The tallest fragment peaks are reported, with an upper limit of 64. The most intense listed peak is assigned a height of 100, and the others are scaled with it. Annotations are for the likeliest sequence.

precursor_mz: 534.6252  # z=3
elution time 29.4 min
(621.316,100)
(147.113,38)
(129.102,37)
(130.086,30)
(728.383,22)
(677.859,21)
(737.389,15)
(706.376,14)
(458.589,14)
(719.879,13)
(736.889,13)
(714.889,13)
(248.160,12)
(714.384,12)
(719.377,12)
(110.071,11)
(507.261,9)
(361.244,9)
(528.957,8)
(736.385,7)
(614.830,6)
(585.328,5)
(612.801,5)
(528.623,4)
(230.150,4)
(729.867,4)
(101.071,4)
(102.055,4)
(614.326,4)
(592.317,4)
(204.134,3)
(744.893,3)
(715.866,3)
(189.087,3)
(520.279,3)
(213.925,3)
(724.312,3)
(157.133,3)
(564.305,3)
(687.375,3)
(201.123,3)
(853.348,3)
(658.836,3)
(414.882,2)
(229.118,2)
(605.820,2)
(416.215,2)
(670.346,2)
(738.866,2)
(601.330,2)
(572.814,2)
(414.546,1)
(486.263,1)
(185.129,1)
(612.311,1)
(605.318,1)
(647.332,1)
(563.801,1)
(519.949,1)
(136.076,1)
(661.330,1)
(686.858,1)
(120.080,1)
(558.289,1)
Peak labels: y1+ +K (147.113) | y2+ +T (248.160) | y3+ +I (361.244) | y11++ (687.375) | y11+++ (458.589) | y12++ +D (744.893) | b2+ +LD (229.118) | b8++ (520.279) | b9++ +S (563.801) | b10++ +D (621.316) | b11++ +I (677.859) | b12++ +T (728.383) | y1-H2O+ (129.102) | y1-NH3+ (130.086) | y2-H2O+ (230.150) | y7-NH3++ (416.215) | y9-NH3++ (558.289) | y10-NH3++ (614.830) | y12-NH3++ (736.385) | b6-NH3+ (737.389) | b10-H2O++ (612.311) | b10-NH3++ (612.801) | b12-H2O++ (719.377) | a2+ (201.123) | p-H2O+++ (528.623) | immonium Q (101.071) | immonium E (102.055) | p-H2O+++ M+1 (528.957) | b12-H2O++ M+1 (719.879)
Peptide matches:
* LDQIRQRESDITK - secure, 99%
Molecular formula: C66H116N22O24 | Theoretical neutral mass: 1600.8533 Da | Precursor mass error: +0.3 ppm | Share of listed intensity explained: 73% | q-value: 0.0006 | Species: Mus musculus | Precursor neutral mass: 1600.854 Da

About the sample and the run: Species: Mus musculus. Conditions of this sample: strain: C57BL/10J; extract: SDS lysate, MED FASP LysC and trypsin digest. The sample was digested using trypsin. These are HCD spectra acquired on Q Exactive HF.